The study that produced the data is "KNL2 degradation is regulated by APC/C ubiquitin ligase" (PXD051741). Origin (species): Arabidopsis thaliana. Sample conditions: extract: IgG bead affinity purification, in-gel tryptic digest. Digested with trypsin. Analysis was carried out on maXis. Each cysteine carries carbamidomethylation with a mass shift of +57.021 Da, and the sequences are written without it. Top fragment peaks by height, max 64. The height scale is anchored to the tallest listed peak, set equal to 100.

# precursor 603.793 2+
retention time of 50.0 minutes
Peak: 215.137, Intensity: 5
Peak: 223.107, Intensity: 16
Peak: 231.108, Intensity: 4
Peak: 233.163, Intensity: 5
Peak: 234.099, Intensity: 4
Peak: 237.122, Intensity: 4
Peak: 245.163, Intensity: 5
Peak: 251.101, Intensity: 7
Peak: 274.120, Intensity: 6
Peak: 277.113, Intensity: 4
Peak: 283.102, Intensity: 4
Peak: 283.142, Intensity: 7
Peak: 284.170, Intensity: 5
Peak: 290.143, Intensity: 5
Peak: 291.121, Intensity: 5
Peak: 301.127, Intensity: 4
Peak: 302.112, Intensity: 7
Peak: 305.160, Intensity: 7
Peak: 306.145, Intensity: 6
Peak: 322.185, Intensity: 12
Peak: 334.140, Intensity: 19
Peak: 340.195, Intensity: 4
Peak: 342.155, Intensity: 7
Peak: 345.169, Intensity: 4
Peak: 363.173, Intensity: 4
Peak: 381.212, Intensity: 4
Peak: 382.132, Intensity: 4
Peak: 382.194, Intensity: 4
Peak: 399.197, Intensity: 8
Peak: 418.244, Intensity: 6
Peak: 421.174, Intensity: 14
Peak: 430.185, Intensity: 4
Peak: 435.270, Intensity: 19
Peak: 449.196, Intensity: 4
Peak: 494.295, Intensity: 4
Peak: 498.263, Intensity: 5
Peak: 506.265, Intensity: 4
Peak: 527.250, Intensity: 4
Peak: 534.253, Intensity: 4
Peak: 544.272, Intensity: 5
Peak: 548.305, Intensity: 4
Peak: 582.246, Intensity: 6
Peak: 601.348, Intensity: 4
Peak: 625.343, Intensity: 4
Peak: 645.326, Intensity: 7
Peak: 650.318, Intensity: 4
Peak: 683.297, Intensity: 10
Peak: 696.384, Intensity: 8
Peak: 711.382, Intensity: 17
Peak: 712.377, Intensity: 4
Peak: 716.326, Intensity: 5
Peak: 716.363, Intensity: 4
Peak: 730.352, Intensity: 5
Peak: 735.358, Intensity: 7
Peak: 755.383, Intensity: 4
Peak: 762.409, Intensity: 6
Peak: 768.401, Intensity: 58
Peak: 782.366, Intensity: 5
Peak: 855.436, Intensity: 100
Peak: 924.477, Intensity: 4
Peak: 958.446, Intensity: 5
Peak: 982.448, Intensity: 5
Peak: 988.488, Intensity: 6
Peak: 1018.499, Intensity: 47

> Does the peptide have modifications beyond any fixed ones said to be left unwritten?
No modification to report.

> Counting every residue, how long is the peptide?
Number of residues: 10.

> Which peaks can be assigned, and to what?
322.185 is y2 +FR; 435.270 is y3 +L; 711.382 is y5 +FE; 768.401 is y6 +G; 855.436 is y7 +S; 1018.499 is y8 +Y; 305.160 is y2-NH3; 418.244 is y3-NH3; 334.140 is b3-H2O; 421.174 is b4-H2O; 223.107 is internal YS-CO; 251.101 is internal YS

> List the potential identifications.
STYSGFELFR (99%)